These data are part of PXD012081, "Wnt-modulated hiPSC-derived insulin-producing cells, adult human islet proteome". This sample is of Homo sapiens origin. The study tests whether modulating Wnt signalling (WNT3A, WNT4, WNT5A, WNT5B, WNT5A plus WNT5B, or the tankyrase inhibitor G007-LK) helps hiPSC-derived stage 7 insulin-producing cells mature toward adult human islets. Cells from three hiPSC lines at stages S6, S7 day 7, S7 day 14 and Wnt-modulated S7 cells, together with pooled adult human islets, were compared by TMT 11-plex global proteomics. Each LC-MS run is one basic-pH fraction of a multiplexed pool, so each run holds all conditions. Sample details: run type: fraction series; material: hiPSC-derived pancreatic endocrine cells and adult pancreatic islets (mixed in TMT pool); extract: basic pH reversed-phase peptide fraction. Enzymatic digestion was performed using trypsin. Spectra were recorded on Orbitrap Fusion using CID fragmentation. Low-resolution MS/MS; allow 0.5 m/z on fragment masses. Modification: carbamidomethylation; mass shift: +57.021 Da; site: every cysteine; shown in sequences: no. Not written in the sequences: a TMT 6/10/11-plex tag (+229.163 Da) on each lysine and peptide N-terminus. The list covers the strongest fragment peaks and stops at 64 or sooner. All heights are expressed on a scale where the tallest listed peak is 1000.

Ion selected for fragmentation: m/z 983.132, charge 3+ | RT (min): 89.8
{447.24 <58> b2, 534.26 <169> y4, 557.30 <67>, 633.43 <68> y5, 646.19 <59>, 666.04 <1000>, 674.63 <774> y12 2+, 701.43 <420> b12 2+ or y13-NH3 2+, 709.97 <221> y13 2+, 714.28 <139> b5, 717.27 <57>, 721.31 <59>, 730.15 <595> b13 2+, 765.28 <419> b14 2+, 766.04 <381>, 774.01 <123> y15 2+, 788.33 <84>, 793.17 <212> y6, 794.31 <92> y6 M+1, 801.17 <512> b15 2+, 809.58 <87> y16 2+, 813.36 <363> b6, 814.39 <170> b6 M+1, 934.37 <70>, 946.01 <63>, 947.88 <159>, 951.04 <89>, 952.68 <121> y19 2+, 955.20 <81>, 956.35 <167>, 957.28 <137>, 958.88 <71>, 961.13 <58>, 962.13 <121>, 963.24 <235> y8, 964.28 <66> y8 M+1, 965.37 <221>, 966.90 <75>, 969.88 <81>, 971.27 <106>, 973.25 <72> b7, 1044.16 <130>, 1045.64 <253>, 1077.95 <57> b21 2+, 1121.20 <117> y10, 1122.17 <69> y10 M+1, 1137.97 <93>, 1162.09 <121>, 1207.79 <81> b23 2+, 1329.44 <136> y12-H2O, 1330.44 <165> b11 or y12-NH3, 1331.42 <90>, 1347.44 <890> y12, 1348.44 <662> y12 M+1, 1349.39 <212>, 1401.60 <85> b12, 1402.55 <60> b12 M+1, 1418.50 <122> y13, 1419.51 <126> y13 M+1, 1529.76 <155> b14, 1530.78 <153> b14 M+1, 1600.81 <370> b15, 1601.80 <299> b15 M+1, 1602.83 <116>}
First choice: CGPGLVCASQAAGAAPEGTGLCVCAQR (secure, 99%)
Modifications: only the fixed ones | Share of listed intensity explained: 67% | Bonds covered: 15 of 26 | Source protein: Insulin-like growth factor-binding protein-like 1 (IGFBPL1, Q8WX77) | Position in protein: 85-111 | Order not fixed by the main ion series: C1-G2, P3-L5, S9-A11, P16-E17, G18-T19, G20-L21, C24-R27